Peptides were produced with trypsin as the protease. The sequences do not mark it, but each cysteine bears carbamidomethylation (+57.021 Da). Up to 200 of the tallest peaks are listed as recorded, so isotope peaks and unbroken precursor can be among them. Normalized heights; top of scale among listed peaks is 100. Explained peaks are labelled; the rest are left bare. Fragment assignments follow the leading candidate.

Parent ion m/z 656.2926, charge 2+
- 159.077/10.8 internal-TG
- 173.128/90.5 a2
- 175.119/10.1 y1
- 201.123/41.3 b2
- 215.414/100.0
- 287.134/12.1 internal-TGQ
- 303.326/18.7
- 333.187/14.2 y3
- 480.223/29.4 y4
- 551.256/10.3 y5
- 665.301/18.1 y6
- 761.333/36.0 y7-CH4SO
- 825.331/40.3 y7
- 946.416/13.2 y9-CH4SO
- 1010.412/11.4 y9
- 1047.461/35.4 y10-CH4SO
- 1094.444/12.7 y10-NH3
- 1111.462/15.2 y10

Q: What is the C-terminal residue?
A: The residue is arginine (R).

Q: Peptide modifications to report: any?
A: Modified: yes (oxidation on M9).

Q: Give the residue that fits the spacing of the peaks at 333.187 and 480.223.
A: Observed difference: 147.036. Matching residue: methionine (M) with oxidation. Residue mass: 147.035.

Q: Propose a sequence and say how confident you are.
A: SITGQCNAM[+15.9949]GTR - very strong